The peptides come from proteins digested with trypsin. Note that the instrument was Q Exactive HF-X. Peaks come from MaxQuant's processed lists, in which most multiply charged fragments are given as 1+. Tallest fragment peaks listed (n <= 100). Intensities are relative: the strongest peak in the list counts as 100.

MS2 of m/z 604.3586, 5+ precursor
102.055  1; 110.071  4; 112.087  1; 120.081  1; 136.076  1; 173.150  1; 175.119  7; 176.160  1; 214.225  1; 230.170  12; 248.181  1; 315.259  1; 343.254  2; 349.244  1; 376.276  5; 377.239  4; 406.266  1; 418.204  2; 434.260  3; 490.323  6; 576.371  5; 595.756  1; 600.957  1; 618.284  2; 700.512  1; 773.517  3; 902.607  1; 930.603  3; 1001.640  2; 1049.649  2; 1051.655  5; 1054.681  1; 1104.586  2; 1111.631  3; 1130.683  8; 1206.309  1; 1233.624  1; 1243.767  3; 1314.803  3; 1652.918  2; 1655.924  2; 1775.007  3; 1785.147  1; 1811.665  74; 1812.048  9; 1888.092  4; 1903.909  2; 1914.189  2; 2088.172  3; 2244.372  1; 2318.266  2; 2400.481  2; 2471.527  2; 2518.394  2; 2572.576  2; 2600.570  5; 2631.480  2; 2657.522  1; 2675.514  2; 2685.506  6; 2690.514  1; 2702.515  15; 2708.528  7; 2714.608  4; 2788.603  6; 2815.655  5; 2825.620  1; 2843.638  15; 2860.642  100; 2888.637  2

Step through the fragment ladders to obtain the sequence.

The neutral mass is 3016.757 Da for the 5+ precursor at m/z 604.3586.

The y ions, taken from the C-terminus, build up from water plus a proton (19.018):
y1 175.119: +156.101 = R
y3 418.204: +243.085 = a gap that fits D + Q, or E + N, or G + W (order open)
y5 618.284: +200.080 = a gap that fits A + E (order open)
y7 1104.586: +486.302 = a gap that fits E + K(+229.16) (order open)
y8 1233.624: +129.038 = E
y(n) 1775.007: +541.383 = a gap of unknown composition
y(n) 1888.092: +113.085 = L/I
y(n) 2088.172: +200.080 = a gap that fits A + E (order open)
y(n) 2318.266: +230.094 = a gap that fits E + T, or M + V (order open)
y(n) 2675.514: +357.248 = K(+229.16)
MH+ minus the last y ion: 342.25 = L/I with the terminal +229.16

b ladder, starting at 1.007 for a proton, read from the N-terminus:
b1 343.254: +342.247 = L/I with the terminal +229.16
b2 700.512: +357.258 = K(+229.16)
b4 930.603: +230.091 = a gap that fits E + T, or M + V (order open)
b5 1001.640: +71.037 = A
b6 1130.683: +129.043 = E
b7 1243.767: +113.084 = L/I
b8 1314.803: +71.036 = A
b10 1785.147: +470.344 = a gap that fits K(+229.16) + L/I (order open)
b11 1914.189: +129.042 = E
b13 2400.481: +486.292 = a gap that fits E + K(+229.16) (order open)
b14 2471.527: +71.046 = A
b15 2600.570: +129.043 = E
b16 2714.608: +114.038 = N
b17 2843.638: +129.030 = E
Beyond the last b ion, up to the whole peptide (MH+, less water): 156.12 = R

Result: (+229.16)-LK(+229.16)[230.091 Da]AELA[470.344 Da]E[486.292 Da]AENER, incomplete where a mass is shown. Leu and Ile weigh the same, so both are written L.

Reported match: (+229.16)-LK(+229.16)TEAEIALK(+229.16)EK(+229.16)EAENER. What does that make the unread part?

230.091: TE, 230.090 by calculation
470.344: LK(+229.16), 470.342 by calculation
486.292: K(+229.16)E, 486.300 by calculation
Calculated mass 3016.758 Da; observed 3016.757 Da.

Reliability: 0.99
Fragment matches: 102.06: imm(E), 112.09: imm(R-17), 175.12: y1, 230.17: whole tag, 315.26: a1, 343.25: b1, 418.20: y3, 600.96: p-17^5+, 618.28: y5, 700.51: b2, 902.61: a4, 930.60: b4, 1001.64: b5, 1104.59: y7, 1130.68: b6, 1233.62: y8, 1243.77: b7, 1314.80: b8, 1775.01: y11, 1785.15: b10, 1888.09: y12, 1914.19: b11, 2088.17: y14, 2318.27: y16, 2400.48: b13, 2471.53: b14, 2572.58: a15, 2600.57: b15, 2657.52: y17-18, 2675.51: y17, 2714.61: b16, 2815.66: a17, 2825.62: b17-18, 2843.64: b17